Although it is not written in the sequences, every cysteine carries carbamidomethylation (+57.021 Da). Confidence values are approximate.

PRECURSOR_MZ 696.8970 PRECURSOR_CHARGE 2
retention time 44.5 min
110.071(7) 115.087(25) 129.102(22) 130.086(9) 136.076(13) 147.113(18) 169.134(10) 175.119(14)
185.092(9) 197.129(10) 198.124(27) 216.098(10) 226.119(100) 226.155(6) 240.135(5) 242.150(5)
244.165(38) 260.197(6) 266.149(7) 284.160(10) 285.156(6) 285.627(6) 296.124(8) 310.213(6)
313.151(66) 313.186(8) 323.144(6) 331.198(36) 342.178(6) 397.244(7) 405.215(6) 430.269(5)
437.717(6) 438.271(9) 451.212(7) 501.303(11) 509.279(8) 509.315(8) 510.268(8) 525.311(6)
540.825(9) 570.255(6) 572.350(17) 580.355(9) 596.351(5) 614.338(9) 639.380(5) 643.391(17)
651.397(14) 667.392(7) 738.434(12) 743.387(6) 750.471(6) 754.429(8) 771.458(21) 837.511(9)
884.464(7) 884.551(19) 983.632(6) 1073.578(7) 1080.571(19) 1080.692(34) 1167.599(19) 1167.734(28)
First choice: PQSPVIQAAAVSPK (high, 99%)
PTMs: none; Formula: C62H105N17O19; Monoisotopic mass: 1391.7773 Da; Mass error: +1.6 ppm; Matched intensity: 52%; Backbone bonds with an ion: 7 of 13; Protein match: Brefeldin A-inhibited guanine nucleotide-exchange protein 2 (ARFGEF2, Q9Y6D5); Protein's organism: Homo sapiens; Neutral mass: 1391.779 Da
Interpreted peaks:
y1 147.113
y2 244.165
y3 331.198
y4 430.269
y5 501.303
y11(2+) 540.825
b2 226.119
b3 313.151
y1-H2O 129.102
y1-NH3 130.086
y2-H2O 226.155
y3-H2O 313.186
b3-NH3 296.124
a2 198.124
a3 285.156
int(PV-CO) 169.134
int(SP) 185.092
int(PV) 197.129
int(QS) 216.098
int(IQ) 242.150
int(SPV-H2O) 266.149
int(SPV) 284.160
int(PVI) 310.213
int(QAAA) 342.178
int(SPVI) 397.244
int(PVIQ) 438.271

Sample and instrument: Sampled organism(s): Homo sapiens. The proteins underwent trypsin digestion. Fragmented using HCD.